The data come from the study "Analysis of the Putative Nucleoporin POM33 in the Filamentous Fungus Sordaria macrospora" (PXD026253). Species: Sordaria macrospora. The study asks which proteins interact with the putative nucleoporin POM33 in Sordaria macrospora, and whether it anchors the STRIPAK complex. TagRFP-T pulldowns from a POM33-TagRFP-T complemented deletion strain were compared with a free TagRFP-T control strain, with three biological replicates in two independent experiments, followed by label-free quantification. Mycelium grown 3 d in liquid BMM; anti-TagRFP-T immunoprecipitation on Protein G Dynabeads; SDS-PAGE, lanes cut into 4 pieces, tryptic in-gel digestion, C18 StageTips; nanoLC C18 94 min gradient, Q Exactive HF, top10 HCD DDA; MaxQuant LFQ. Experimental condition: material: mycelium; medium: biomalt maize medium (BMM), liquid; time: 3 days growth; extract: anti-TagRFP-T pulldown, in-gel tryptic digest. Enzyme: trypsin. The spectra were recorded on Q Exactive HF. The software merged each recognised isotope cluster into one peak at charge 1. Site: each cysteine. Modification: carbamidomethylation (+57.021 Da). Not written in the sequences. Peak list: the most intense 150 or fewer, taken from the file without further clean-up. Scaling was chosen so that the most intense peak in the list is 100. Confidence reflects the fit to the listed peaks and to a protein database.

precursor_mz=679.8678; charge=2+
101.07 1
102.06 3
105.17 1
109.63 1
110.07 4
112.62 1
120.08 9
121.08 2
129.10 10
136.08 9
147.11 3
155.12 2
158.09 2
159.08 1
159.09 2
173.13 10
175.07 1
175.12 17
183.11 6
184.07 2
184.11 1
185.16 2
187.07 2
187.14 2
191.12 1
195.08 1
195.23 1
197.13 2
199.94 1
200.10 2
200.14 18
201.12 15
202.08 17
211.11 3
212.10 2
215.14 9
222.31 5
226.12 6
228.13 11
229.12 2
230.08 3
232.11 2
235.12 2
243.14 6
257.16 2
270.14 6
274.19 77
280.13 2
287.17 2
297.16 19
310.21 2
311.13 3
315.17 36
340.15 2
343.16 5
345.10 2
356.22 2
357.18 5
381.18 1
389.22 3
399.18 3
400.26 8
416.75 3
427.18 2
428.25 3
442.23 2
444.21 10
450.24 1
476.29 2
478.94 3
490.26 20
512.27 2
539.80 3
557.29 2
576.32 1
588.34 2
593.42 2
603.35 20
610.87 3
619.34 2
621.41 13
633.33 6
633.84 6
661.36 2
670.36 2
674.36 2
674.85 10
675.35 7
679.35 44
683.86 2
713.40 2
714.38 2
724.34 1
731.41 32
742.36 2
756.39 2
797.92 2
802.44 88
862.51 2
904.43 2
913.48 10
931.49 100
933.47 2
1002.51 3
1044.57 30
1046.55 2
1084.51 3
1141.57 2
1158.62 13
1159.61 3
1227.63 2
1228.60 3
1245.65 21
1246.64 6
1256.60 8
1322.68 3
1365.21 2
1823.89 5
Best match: LDKAEADAIREK, 0.99
Chemical formula: C57H99N17O21
Mass error: +0.7 ppm
Matched intensity: 39%
Bond coverage: 7 of 11
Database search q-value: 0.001
Protein match: Iron-sulfur cluster biogenesis chaperone, mitochondrial (SMACR_03781, A0A8S8ZHR6)
Protein positions: 595-606
Taxon: Sordaria macrospora
Measured neutral mass: 1357.721 Da
Order taken from the database: D7-E11
Assigned peaks:
- 102.06: E immonium
- 129.10: y1-H2O
- 147.11: y1
- 201.12: a2
- 211.11: b2-H2O
- 229.12: b2
- 315.17: internal DKA
- 399.18: b8-NH3++
- 400.26: a4
- 428.25: b4
- 444.21: internal DKAE
- 557.29: b5
- 713.40: y6-H2O
- 714.38: y6-NH3
- 731.41: y6
- 802.44: y7
- 913.48: y8-H2O
- 931.49: y8
- 1002.51: y9
- 1227.63: y11-H2O
- 1228.60: y11-NH3
- 1245.65: y11